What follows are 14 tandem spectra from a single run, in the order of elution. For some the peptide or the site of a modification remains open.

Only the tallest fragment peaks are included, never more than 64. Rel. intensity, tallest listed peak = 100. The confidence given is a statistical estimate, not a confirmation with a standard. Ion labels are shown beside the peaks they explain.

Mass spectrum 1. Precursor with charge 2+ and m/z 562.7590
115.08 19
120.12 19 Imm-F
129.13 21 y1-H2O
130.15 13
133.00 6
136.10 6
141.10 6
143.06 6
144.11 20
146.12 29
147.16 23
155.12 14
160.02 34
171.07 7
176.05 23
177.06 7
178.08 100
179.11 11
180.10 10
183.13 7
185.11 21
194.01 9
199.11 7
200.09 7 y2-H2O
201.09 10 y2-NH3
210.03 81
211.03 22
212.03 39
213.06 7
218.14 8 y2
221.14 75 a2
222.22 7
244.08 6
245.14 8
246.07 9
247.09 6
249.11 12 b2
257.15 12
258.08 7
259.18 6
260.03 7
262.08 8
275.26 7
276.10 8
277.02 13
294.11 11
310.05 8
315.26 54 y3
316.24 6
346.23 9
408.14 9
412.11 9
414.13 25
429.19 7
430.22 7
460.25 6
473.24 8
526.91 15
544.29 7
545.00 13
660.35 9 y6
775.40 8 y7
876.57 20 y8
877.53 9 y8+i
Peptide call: TFTDTEDPAK [confident]

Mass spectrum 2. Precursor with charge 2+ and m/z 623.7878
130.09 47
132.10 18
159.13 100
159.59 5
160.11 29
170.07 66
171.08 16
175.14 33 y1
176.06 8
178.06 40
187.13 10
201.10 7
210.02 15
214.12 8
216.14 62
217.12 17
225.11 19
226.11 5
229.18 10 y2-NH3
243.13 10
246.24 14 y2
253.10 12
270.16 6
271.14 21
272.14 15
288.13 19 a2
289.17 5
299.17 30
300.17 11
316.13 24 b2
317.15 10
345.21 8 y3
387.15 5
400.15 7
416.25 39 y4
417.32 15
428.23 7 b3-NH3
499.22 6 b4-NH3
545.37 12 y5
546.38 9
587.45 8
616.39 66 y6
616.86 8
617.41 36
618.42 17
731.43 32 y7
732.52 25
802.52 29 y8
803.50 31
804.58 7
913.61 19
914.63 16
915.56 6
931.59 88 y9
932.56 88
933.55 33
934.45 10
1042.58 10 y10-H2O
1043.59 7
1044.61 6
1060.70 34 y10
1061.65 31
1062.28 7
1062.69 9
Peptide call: WEEADAEAVAR [confident]

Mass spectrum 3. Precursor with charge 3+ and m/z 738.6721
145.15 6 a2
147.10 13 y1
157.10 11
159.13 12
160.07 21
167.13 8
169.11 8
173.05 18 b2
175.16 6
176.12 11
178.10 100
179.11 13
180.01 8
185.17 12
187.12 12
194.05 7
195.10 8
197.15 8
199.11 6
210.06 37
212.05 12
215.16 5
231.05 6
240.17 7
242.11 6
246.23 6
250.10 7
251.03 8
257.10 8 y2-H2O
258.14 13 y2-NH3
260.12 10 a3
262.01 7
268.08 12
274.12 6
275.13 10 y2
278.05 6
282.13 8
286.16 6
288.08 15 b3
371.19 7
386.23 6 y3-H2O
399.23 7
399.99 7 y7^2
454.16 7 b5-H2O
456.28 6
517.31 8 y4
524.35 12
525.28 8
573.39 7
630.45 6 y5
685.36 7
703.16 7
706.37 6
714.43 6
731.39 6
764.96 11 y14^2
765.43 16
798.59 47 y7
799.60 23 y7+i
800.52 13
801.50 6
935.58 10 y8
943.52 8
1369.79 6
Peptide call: N[+0.9840]GDPSTLC[+57.0215]SGDSSHPALLEQK [fairly confident]

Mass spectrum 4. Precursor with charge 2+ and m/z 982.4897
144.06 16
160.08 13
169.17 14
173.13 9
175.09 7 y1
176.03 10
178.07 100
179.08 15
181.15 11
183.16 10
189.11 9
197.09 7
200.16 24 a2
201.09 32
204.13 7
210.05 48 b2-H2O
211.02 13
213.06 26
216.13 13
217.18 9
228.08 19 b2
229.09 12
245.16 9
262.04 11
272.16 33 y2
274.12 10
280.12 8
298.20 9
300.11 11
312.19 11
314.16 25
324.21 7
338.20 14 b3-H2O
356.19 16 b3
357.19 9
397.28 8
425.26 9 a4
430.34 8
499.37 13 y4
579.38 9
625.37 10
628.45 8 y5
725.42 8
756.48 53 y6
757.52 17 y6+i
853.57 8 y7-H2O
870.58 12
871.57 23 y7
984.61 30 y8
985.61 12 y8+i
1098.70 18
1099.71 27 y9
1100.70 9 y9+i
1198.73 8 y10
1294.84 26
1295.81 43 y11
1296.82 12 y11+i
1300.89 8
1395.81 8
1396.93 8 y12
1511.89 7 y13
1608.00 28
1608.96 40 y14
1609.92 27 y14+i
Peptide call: NLQPDTPVDIN[+0.9840]QENIPR [leaning] or NLQPDTPVDINQ[+0.9840]ENIPR [doubtful]

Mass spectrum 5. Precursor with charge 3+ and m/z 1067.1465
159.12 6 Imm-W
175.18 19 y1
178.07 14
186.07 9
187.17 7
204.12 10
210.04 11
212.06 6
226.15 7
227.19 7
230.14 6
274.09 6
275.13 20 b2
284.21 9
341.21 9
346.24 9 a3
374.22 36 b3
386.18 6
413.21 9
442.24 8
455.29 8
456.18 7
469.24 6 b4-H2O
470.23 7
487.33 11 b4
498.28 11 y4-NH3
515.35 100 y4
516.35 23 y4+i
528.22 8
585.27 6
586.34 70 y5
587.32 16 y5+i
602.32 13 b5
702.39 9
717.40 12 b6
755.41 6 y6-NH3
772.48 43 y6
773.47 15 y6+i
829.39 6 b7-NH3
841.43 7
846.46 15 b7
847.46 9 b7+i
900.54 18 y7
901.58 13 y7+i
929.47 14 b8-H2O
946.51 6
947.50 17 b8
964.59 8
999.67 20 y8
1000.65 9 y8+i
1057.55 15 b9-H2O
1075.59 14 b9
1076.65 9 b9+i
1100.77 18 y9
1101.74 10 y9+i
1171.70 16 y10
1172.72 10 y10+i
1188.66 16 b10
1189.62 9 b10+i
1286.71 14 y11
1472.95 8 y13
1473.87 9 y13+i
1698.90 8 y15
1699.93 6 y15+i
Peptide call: [+57.0215]-C[+57.0215]GVLDDETQLAGGAGPEGEDATVQWAPQDR [leaning]

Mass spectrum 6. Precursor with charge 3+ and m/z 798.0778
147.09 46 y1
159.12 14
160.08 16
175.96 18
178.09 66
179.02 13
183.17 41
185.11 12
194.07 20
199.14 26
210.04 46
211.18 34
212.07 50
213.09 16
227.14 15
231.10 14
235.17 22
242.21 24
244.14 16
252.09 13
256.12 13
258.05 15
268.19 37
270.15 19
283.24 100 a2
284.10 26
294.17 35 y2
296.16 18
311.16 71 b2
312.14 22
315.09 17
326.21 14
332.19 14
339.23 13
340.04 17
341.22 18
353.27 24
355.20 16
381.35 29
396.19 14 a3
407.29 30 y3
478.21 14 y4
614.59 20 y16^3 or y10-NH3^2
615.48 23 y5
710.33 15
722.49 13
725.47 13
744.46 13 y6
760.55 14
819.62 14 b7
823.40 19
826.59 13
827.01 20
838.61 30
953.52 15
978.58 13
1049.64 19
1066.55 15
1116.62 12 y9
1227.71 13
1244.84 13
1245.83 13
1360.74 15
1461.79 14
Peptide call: YFIKPLGLTN[+0.9840]QDEQEHALFK [leaning] or YFIKPLGLTNQ[+0.9840]DEQEHALFK [doubtful]

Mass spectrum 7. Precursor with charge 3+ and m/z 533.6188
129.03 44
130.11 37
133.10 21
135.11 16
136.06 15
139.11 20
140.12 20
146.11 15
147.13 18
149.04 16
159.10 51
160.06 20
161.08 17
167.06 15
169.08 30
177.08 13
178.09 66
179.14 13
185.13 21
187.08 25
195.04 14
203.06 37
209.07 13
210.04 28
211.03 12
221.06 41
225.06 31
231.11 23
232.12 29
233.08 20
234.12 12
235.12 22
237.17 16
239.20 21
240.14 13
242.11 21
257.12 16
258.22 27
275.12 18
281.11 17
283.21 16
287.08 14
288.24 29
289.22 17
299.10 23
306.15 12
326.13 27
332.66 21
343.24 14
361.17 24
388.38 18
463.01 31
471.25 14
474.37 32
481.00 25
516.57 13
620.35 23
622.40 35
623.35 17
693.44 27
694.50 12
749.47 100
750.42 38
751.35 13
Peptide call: unknown

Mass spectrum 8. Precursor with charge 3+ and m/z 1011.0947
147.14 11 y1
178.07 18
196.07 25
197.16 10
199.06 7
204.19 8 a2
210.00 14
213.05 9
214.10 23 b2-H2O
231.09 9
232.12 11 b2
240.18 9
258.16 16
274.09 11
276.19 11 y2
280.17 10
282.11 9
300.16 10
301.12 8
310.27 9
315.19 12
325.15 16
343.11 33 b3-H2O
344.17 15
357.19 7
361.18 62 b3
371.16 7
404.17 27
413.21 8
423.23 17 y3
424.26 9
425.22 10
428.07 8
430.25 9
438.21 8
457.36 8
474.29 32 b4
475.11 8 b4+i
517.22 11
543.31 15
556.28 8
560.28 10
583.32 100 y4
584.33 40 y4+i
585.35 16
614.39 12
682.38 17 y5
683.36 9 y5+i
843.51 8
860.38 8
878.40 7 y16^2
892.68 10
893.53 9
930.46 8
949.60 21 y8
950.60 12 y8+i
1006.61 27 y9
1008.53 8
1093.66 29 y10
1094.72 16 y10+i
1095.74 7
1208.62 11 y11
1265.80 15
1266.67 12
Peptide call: [+43.0058]-STELC[+57.0215]AGDLAGGTDSC[+57.0215]QGDSGGPLVC[+57.0215]FEK [fairly confident]

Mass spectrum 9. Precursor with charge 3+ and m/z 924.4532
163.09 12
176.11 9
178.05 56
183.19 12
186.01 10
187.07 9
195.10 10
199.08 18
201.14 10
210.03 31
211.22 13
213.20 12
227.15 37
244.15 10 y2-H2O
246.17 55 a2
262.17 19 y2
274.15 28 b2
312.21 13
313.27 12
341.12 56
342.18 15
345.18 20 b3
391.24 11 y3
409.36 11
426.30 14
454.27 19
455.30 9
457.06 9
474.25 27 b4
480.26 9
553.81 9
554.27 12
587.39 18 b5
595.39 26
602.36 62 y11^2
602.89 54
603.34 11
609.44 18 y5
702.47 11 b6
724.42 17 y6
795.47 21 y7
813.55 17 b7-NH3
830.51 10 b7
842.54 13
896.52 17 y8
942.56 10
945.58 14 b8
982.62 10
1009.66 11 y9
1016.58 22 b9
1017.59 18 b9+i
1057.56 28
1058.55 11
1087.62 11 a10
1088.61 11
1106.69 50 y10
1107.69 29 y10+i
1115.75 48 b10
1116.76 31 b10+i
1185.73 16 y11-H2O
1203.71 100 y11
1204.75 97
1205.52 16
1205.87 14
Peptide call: C[+57.0215]IAEIDKDAVPENLPPLTADFAEDK [confident]

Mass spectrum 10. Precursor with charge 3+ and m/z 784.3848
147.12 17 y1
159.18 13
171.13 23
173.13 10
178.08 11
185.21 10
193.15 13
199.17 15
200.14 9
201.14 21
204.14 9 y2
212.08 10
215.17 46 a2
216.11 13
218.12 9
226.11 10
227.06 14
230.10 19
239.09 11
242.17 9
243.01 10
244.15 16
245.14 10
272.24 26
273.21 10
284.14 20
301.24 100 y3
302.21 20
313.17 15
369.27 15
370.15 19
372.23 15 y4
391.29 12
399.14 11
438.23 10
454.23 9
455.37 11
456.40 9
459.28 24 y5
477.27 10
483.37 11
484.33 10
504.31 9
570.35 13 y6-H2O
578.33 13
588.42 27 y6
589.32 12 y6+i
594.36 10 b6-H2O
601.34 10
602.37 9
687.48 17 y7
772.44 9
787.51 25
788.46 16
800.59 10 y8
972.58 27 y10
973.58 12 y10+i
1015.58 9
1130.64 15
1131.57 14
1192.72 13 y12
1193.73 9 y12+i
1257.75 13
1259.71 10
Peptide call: EIPTNGLSEFAGYGDLVESAPGK [confident]

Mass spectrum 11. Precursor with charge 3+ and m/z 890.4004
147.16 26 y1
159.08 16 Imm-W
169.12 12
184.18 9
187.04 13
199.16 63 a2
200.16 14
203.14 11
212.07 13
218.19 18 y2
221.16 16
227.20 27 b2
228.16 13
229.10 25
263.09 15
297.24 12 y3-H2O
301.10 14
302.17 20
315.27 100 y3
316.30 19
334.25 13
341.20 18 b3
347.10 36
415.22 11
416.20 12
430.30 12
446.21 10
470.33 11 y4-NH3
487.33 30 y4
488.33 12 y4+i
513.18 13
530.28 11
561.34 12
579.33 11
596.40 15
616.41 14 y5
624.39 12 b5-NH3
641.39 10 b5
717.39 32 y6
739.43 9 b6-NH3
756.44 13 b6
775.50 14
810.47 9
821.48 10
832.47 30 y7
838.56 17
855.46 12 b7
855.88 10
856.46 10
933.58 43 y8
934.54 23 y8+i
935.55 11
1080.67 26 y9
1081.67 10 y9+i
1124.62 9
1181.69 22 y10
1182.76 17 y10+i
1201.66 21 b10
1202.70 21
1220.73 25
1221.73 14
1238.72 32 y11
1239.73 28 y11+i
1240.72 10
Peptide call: LLNNWDVC[+57.0215]ADMVGTFTDTED[+57.0215]PAK [tentative] or LLNNWDVC[+57.0215]ADMVGTFTDTE[+57.0215]DPAK [doubtful]

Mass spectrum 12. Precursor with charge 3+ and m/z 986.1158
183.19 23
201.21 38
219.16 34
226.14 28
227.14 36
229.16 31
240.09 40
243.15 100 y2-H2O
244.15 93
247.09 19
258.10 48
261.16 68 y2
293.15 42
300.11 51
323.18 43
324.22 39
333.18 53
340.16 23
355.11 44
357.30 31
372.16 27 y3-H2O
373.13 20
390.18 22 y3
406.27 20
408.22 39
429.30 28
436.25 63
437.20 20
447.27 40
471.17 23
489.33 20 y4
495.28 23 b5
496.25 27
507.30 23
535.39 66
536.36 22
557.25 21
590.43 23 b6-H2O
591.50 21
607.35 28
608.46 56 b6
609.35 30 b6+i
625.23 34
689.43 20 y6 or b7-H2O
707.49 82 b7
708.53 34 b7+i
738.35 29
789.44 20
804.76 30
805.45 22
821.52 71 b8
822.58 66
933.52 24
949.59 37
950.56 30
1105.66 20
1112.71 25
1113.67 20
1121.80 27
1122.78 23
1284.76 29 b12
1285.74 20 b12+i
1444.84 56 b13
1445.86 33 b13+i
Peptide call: ATPPQIVNGDQYC[+57.0215]GDYELFVEAVEQN [fairly confident]

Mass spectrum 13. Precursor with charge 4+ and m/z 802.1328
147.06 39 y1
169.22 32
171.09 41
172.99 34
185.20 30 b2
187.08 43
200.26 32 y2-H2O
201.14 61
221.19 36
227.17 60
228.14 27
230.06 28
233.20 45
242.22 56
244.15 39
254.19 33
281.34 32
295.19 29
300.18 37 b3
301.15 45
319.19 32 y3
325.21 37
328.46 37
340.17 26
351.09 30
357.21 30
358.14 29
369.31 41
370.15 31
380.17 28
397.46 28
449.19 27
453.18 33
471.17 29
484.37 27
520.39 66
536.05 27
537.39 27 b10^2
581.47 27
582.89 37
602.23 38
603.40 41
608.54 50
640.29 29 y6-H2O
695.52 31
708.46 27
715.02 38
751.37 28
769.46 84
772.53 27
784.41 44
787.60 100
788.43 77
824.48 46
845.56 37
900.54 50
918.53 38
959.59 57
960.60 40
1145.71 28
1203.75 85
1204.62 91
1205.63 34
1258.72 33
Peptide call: ALDELMDGDIIVFQKDDPENDSSELPTAK [doubtful]

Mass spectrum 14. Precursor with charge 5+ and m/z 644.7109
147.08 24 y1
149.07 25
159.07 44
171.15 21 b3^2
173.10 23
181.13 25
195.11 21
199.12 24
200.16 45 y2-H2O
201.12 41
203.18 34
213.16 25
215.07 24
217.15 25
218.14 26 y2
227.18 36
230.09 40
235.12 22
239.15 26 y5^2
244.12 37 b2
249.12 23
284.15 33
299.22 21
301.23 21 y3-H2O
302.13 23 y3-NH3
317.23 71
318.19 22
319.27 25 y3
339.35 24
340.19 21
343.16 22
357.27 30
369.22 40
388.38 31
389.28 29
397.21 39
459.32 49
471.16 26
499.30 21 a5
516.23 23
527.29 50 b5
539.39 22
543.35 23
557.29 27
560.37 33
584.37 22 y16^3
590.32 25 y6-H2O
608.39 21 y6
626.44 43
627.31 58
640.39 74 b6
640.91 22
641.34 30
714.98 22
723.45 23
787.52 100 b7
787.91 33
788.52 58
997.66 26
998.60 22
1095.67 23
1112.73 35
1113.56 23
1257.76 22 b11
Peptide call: KDPEGLFLQDNIVAEFSVDENGH[+57.0215]MSATAK [tentative] or KDPEGLFLQDNIVAE[+57.0215]FSVDENGHMSATAK [doubtful] or KDPEGLFLQDNIVAEFSVDE[+57.0215]NGHMSATAK [doubtful] or KDPEGLFLQDNIVAEFSVD[+57.0215]ENGHMSATAK [doubtful]

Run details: Protease: trypsin. Frag. method: HCD. Fragment m/z values are accurate only to about 0.5.